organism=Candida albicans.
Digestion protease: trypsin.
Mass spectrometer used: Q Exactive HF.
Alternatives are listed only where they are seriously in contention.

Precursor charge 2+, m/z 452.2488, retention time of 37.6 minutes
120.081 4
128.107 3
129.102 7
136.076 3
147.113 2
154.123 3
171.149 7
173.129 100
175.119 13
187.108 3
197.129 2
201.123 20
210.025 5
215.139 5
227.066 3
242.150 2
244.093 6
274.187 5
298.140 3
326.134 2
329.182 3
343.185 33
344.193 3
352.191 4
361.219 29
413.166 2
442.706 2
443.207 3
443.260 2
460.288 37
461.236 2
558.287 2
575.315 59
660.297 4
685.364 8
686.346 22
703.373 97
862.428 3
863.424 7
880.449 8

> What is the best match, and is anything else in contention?
SLQDVSVR (99%)

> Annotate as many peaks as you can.
a2	173.129
y1	175.119
internal VS	187.108
b2	201.123
internal LQ	242.150
internal QD	244.093
y2	274.187
b3	329.182
y6-H2O++	343.185
y3-NH3	344.193
y6++	352.191
y3	361.219
y4-NH3	443.260
y4	460.288
y5-NH3	558.287
y5	575.315
y6-H2O	685.364
y6-NH3	686.346
y6	703.373

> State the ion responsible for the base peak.
m/z 173.129 is assigned as a2, that is, the first 2 residues (SL), charge 1+, minus CO.

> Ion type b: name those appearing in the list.
b2 and b3.

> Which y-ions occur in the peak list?
y1, y2, y3, y4, y5 and y6.

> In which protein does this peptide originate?
Msb2p (FOB64_004775, A0A8H6F291), residues 1107 to 1114.